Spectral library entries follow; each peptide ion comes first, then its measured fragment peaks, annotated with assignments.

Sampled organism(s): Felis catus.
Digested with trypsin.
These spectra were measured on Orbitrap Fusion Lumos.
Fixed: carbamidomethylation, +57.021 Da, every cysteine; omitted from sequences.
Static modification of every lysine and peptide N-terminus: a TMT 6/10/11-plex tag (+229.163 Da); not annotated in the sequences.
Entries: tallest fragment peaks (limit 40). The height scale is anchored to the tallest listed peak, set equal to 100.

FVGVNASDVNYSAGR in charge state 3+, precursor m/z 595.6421
(110.071 30%)
(120.080 19%) immonium F
(136.075 25%) immonium Y
(175.118 26%) y1
(230.170 100%) tag ion
(248.180 15%)
(272.172 15%)
(316.702 13%)
(329.238 27%)
(343.253 17%)
(376.275 72%)
(377.238 17%) b1
(390.209 31%) y4
(409.240 14%)
(433.249 13%)
(447.312 13%)
(463.307 13%)
(476.308 15%) b2
(489.359 20%)
(533.328 85%) b3
(553.273 32%) y5
(577.288 16%)
(604.402 27%) a4
(629.345 24%)
(632.396 73%) b4
(667.316 63%) y6
(678.284 15%)
(746.440 72%) b5
(766.383 32%) y7
(817.478 12%) b6
(861.529 20%)
(876.488 12%)
(881.413 29%) y8
(968.443 32%) y9
(1002.510 15%) b8-NH3
(1019.535 47%) b8
(1031.636 24%)
(1032.638 30%)
(1033.638 32%)
(1035.648 18%)
Match probability: 99%